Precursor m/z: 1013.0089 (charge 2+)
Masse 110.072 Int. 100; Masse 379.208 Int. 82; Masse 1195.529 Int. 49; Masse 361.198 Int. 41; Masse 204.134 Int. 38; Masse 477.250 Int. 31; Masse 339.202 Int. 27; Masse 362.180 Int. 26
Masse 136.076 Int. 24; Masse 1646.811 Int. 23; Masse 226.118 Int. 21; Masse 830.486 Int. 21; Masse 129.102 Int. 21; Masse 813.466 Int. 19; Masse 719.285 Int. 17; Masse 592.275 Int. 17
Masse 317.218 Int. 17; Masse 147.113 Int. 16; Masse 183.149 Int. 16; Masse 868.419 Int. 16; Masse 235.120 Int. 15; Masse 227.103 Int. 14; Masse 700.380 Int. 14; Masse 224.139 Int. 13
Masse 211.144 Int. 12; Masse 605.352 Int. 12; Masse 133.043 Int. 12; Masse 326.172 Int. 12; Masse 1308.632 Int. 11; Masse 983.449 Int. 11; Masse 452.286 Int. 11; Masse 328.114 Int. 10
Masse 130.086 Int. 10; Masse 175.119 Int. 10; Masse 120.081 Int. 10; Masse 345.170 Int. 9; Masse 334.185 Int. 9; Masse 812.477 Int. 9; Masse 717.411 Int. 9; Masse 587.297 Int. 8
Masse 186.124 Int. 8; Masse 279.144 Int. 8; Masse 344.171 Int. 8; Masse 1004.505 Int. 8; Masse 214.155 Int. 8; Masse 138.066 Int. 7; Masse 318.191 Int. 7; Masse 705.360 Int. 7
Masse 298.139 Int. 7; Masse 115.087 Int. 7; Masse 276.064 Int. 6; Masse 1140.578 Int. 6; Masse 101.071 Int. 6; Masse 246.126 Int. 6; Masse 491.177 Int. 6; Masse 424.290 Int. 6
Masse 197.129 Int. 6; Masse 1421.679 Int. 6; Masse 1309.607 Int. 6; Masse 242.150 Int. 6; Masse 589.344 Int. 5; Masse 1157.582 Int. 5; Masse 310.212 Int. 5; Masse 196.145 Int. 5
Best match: QLHPQLLPDDYLDC(+57.02)LGK
Chance of being right: 99%
Not ruled out: n/a
Theoretical neutral mass: 2024.0037 Da
Precursor mass error: -0.2 ppm
Bonds covered: 11 of 16
From protein: Glypican-1 (Gpc1, Q9QZF2)
Measured neutral mass: 2024.003 Da
Identified fragments: 101.07 (a1), 110.07 (imm(H)), 129.10 (y1-H2O), 130.09 (y1-NH3), 133.04 (imm(C(cam))), 136.08 (imm(Y)), 147.11 (y1), 183.15 (internal LP-CO), 186.12 (y2-H2O), 204.13 (y2), 211.14 (internal LP), 214.16 (a2), 224.14 (b2-H2O), 226.12 (internal PQ), 235.12 (internal HP), 242.15 (b2), 276.06 (internal DC(+57.02)), 317.22 (y3), 326.17 (internal LPD), 328.11 (internal PDD), 339.20 (internal PQL), 361.20 (b3-H2O), 362.18 (b3-NH3), 379.21 (b3), 452.29 (internal PQLL), 477.25 (y4), 491.18 (internal PDDY), 587.30 (b5-NH3), 592.28 (y5), 700.38 (b6-NH3), 705.36 (y6), 719.29 (internal PDDYLD), 812.48 (b7-H2O), 813.47 (b7-NH3), 830.49 (b7), 868.42 (y7), 983.45 (y8), 1195.53 (y10), 1646.81 (y14)

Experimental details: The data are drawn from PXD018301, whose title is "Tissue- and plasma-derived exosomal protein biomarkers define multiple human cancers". Species listed for the study: Homo sapiens and Mus musculus. Exosomes from conditioned media were isolated by sequential centrifugation and 100,000 xg ultracentrifugation; proteins were reduced, alkylated, and digested with LysC/trypsin, desalted on C18, and analysed by nano-LC-MS/MS on Q Exactive instruments. Experimental condition: strain: Pan02 (pancreatic cancer cell line); material: exosomes from cell culture supernatant; extract: sequential ultracentrifugation, tryptic digest. Enzyme: trypsin. Fragmentation = HCD.